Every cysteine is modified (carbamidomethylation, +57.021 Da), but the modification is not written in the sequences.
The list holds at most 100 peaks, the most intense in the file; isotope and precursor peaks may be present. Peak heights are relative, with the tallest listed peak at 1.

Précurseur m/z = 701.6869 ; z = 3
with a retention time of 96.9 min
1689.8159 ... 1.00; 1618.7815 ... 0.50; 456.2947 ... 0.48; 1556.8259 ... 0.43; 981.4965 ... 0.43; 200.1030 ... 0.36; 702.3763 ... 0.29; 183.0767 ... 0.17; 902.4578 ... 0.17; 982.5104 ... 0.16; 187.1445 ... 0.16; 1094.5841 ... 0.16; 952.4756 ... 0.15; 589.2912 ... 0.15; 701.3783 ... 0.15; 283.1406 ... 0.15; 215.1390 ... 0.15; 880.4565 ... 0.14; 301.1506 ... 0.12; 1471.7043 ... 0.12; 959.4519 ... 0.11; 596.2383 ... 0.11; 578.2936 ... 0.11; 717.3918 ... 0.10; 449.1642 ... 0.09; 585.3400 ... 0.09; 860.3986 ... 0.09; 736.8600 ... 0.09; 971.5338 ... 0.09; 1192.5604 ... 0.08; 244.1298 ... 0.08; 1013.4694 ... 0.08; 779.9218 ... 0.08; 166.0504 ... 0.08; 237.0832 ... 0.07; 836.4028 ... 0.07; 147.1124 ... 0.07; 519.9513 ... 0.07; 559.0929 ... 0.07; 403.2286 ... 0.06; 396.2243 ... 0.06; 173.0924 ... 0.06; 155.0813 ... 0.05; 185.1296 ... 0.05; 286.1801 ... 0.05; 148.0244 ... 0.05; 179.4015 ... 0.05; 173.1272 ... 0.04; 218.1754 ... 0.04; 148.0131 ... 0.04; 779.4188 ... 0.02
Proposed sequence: AQTIAFDDFITYKGEQGAK
Chance of being right: 99%
Monoisotopic mass: 2102.0320 Da
Intensity explained: 56%
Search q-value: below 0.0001
Residues whose order the peaks leave open: A1-Q2, D7-F9, G14-E15, Q16-A18
Marked peaks:
mz,ion
147.1124,y1
183.0767,b2-NH3
185.1296,IA internal
187.1445,TI-CO internal
200.1030,b2
215.1390,TI internal
283.1406,b3-H2O
301.1506,b3
396.2243,b4-H2O
403.2286,y4
449.1642,AFDD internal
589.2912,y6
717.3918,y7
836.4028,y15-H2O++
880.4565,y8
952.4756,y17++
981.4965,y9
1094.5841,y10
1471.7043,y13
1618.7815,y14
1689.8159,y15

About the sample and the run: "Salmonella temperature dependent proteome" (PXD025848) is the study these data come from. The analysed material came from Salmonella enterica subsp. enterica serovar Typhimurium str. 14028S. The sample: strain: 14028s (NCTC 12023); genotype: wild type; material: whole cell lysate; treatment: growth temperature 20 °C; medium: LB medium. For digestion, trypsin was used. MS used: Q Exactive.